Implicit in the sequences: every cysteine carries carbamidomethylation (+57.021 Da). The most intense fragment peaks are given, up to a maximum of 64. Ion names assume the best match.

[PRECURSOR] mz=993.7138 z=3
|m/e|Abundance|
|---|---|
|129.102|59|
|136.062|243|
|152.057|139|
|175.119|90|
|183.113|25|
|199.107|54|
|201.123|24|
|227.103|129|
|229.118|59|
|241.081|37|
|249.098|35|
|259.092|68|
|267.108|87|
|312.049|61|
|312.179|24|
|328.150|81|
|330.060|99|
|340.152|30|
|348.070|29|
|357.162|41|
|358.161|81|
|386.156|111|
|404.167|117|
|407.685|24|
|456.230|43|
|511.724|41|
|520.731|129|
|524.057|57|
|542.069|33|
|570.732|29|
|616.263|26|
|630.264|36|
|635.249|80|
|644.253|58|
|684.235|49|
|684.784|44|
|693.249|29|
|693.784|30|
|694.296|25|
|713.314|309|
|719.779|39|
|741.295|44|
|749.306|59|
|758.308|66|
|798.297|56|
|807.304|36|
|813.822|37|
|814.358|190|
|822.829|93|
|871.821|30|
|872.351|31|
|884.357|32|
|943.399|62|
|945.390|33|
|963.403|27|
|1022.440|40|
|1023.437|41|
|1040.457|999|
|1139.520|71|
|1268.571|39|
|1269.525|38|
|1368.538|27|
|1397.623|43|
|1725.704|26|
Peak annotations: 175.119 (y1) | 199.107 (int. TP) | 201.123 (int. EV-CO) | 227.103 (int. PE) | 229.118 (int. EV) | 241.081 (int. EE-H2O) | 249.098 (b2-H2O) | 259.092 (int. EE) | 267.108 (b2) | 312.179 (y2) | 328.150 (int. PET) | 340.152 (int. EVE-H2O) | 357.162 (y6²⁺) | 358.161 (int. EVE) | 386.156 (b3-H2O) | 404.167 (b3) | 407.685 (y7²⁺) | 456.230 (y4) | 511.724 (y9-H2O²⁺) | 520.731 (y9²⁺) | 616.263 (y5) | 630.264 (b5) | 693.249 (b12-H3PO4²⁺) | 713.314 (y6) | 741.295 (b6-H2O) | 807.304 (b14-H3PO4²⁺) | 814.358 (y7) | 871.821 (b15-H3PO4²⁺) | 943.399 (y8) | 945.390 (b8-H2O) | 963.403 (b8) | 1022.440 (y9-H2O) | 1023.437 (y9-NH3) | 1040.457 (y9) | 1139.520 (y10) | 1268.571 (y11) | 1397.623 (y12)
Candidate: EHHPEEGFS(+79.97)GS(+79.97)EVEEVPETPCGSHR [high, 99%]
Molecular formula: C117H173N35O51P2S
Monoisotopic mass: 2978.1216 Da
Intensity explained: 68%
Backbone bonds with an ion: 15 of 24
Observed mass: 2978.120 Da
Stretches of unproven order: E1-H2, P4-E5, E6-F8, S9-V13, G22-S23

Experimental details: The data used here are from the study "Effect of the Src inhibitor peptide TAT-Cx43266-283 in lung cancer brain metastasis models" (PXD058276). Material from Mus musculus was analysed. Lysis in 8 M urea/HEPES with phosphatase inhibitors, reduction with DTT, alkylation with iodoacetamide, immobilized trypsin digestion, AssayMAP Bravo desalting and TiO2 phosphopeptide enrichment; LC-MS/MS on a Q Exactive. Proteins were digested with trypsin. Spectra were acquired on Q Exactive.